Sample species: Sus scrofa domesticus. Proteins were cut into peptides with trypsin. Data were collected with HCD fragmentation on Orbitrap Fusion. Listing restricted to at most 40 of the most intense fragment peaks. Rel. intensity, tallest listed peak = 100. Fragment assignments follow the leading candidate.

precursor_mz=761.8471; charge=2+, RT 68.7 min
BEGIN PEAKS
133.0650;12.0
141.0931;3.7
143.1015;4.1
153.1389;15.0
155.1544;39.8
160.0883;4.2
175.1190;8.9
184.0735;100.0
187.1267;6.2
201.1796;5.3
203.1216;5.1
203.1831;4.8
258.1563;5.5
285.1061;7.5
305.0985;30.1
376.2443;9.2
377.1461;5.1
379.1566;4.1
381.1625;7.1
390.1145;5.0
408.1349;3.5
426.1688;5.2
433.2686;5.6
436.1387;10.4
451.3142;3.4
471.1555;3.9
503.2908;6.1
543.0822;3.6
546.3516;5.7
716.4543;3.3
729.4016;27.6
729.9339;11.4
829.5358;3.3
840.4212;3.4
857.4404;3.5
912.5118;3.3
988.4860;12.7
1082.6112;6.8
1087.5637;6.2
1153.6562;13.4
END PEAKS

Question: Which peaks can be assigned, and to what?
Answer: 175.1190 is y(1) | 503.2908 is y(5) | 729.4016 is y(7) | 857.4404 is y(8) | 988.4860 is y(9) | 1087.5637 is y(10) | 305.0985 is b(2) | 436.1387 is b(3) | 258.1563 is y(2)-18 | 840.4212 is y(8)-17

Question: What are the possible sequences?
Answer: [Acetyl]-MMMVMQPEGLGTR [0.99]